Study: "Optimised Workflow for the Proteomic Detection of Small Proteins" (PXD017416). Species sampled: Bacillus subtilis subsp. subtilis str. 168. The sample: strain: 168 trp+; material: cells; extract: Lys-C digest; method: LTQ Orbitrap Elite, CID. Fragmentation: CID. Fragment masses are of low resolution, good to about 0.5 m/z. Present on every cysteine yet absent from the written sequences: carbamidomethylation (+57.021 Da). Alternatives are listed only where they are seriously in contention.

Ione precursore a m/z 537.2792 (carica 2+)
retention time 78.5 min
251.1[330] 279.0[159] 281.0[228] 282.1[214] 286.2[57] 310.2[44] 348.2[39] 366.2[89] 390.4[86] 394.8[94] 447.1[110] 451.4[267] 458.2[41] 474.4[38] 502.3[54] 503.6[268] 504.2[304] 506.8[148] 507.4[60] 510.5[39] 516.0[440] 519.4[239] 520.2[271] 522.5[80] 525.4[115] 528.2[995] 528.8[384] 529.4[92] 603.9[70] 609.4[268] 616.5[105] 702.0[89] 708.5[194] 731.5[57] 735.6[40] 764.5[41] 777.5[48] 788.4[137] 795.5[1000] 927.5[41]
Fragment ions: 310.2 y2+ +YK; 522.5 y4+ +LV; 609.4 y5+ +S; 708.5 y6+ +V; 795.5 y7+ +S; 279.0 b2+ +DY; 366.2 b3+ +S; 764.5 b7+; 927.5 b8+ +Y; 777.5 y7-H2O+; 348.2 b3-H2O+; 447.1 b4-H2O+; 251.1 a2+; 528.2 precursor-H2O++
Likeliest peptide: DYSVSLVYK (confidence 0.99)
Mods: none | Intensity explained: 47% | Bond coverage: 6 of 8 | Organism: Bacillus subtilis | Observed mass: 1072.544 Da | Residues the ladder does not order: D1-Y2, L6-V7